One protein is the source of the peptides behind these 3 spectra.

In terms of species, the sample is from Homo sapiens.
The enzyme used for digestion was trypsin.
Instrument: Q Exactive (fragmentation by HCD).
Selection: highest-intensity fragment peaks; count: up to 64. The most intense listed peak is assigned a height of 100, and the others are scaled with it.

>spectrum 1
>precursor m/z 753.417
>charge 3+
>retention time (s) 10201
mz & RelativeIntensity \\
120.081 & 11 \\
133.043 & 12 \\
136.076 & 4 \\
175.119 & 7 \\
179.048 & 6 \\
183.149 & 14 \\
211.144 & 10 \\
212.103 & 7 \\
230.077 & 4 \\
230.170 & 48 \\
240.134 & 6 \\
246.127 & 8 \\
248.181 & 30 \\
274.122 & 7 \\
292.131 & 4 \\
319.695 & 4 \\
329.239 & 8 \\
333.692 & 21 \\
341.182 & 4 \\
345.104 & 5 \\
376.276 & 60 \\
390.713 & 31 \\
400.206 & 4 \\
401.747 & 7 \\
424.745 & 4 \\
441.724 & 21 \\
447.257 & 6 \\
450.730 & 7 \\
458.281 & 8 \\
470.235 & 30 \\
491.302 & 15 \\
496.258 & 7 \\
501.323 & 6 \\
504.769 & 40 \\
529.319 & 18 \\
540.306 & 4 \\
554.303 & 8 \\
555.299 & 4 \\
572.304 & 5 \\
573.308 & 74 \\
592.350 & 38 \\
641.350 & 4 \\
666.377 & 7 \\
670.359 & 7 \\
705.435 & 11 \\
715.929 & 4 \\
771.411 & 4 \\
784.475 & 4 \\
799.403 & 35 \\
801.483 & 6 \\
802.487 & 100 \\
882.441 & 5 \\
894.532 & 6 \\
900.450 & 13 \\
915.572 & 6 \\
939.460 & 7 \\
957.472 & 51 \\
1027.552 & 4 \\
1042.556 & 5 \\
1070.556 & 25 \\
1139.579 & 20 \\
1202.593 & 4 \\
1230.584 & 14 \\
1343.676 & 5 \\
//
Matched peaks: 376.276 (y1); 491.302 (y2); 592.350 (y3); 705.435 (y4); 802.487 (y5); 401.747 (y5²⁺); 915.572 (y6); 329.239 (b1); 458.281 (b2); 573.308 (b3); 670.359 (b4); 799.403 (b5); 900.450 (b6); 957.472 (b7); 1070.556 (b8); 1230.584 (b9); 1343.676 (b10); 784.475 (y5-H2O); 555.299 (b3-H2O); 882.441 (b6-H2O); 939.460 (b7-H2O); 771.411 (a5); 1042.556 (a8); 1202.593 (a9); 183.149 (int(LP-CO)); 211.144 (int(LP)); 246.127 (int(LC(cam)-CO)); 274.122 (int(LC(cam))); 133.043 (imm(C(cam))); 230.170 (intact tag)
Assignment: (tmt)-VEDPETGLC(cam)LLPLTDK(tmt)
Conf.: very strong, 99%

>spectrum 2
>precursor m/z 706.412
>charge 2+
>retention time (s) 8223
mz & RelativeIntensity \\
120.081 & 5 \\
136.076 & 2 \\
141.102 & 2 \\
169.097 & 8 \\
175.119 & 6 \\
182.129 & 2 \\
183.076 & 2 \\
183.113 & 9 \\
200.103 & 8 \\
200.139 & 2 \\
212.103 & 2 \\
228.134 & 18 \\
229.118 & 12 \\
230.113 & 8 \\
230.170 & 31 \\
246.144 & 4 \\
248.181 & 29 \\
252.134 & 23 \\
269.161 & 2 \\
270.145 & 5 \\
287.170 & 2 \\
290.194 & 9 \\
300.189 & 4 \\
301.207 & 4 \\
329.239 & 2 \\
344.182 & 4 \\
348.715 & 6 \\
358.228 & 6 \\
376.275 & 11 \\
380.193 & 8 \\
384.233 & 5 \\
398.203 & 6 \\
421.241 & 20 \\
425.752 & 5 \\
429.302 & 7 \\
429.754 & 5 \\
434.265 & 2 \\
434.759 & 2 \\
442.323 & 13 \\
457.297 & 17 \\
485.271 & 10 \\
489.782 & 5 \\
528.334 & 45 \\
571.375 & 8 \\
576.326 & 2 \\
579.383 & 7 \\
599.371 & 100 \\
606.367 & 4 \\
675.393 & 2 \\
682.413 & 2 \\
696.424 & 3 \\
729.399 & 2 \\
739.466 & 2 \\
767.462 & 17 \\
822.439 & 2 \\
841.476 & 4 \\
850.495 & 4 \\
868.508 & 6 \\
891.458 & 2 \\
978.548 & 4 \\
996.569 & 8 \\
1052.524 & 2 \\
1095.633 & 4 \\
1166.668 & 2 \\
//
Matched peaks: 246.144 (y2); 301.207 (b1); 358.228 (b2); 457.297 (b3); 528.334 (b4); 599.371 (b5); 696.424 (b6); 767.462 (b7); 868.508 (b8); 996.569 (b9); 1095.633 (b10); 1166.668 (b11); 228.134 (y2-H2O); 229.118 (y2-NH3); 850.495 (b8-H2O); 978.548 (b9-H2O); 429.302 (a3); 571.375 (a5); 739.466 (a7); 141.102 (int(AP-CO)); 169.097 (int(AP)); 200.103 (int(AQ)); 212.103 (int(TQ-H2O)); 230.113 (int(TQ)); 252.134 (int(PAT-H2O)); 270.145 (int(PAT)); 398.203 (int(PATQ)); 230.170 (intact tag)
Assignment: (tmt)-AGVAAPATQVAQV
Conf.: very strong, 99%

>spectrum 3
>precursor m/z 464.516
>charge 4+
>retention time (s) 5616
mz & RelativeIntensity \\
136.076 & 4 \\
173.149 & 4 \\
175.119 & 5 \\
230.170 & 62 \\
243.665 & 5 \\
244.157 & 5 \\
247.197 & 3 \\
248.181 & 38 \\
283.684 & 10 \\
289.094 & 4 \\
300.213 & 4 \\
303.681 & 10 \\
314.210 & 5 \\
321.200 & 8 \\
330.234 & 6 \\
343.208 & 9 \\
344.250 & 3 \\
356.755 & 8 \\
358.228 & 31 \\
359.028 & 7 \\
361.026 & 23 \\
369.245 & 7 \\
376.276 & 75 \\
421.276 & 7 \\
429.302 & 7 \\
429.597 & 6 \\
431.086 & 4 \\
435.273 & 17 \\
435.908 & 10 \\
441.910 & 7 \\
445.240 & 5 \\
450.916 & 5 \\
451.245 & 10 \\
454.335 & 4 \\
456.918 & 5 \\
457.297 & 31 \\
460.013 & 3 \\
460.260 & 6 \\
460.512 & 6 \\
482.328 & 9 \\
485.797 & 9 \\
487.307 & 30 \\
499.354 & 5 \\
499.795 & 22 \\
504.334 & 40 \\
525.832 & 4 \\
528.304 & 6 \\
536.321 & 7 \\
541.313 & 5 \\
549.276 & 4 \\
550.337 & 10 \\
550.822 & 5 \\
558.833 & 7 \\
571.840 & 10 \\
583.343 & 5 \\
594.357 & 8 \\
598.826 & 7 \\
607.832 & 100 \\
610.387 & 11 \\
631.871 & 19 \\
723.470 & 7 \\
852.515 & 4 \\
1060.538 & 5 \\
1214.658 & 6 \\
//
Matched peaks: 376.276 (y1); 504.334 (y2); 321.200 (y3²⁺); 499.354 (b2); 314.210 (b3²⁺); 435.273 (b5²⁺); 499.795 (b6²⁺); 1214.658 (b8); 607.832 (b8²⁺); 451.245 (b9³⁺); 487.307 (y2-NH3); 244.157 (y2-NH3²⁺); 549.276 (y7-H2O²⁺); 482.328 (b2-NH3); 610.387 (b3-NH3); 723.470 (b4-NH3); 852.515 (b5-NH3); 541.313 (b7-H2O²⁺); 598.826 (b8-H2O²⁺); 460.013 (prec-H2O⁴⁺); 460.260 (prec-NH3⁴⁺); 230.170 (intact tag); 460.512 (prec-NH3⁴⁺+i)
Assignment: (tmt)-RLQLEETDHQK(tmt)
Conf.: very strong, 99%

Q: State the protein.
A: Plectin (PLEC, Q15149).